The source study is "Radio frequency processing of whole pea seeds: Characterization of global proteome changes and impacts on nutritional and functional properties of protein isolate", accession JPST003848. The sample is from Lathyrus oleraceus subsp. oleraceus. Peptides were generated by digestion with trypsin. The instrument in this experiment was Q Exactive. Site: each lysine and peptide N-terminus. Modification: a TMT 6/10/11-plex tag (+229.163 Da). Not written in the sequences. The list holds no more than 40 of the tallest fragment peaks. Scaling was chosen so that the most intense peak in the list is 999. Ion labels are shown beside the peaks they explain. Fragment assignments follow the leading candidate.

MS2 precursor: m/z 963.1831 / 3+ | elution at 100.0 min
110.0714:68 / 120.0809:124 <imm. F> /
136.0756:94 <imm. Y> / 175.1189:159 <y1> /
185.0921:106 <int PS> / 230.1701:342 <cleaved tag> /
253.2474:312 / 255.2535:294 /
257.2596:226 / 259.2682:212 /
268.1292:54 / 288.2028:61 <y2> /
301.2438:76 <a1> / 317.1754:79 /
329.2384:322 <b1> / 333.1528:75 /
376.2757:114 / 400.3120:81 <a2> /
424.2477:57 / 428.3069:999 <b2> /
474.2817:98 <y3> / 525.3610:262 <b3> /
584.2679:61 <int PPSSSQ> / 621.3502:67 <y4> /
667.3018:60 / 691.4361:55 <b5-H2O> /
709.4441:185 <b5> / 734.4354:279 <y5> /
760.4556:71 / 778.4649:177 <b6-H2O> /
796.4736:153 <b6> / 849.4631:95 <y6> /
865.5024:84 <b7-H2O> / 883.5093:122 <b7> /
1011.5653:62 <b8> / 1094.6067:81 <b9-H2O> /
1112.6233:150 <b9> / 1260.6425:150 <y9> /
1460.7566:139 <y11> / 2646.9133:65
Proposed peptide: VVPPSSSQTTTISLTYFDIFWLR (prob. 99%)
Modified residues: only the fixed ones
Molecular formula: C133[13C]4H208N29[15N]O38
Calculated mass: 2886.5370 Da
Intensity explained: 73%
Cleavages seen: 16 of 22
Neutral mass: 2886.527 Da
Order taken from the database: P4-S5, T10-I12, S13-L14, T15-F17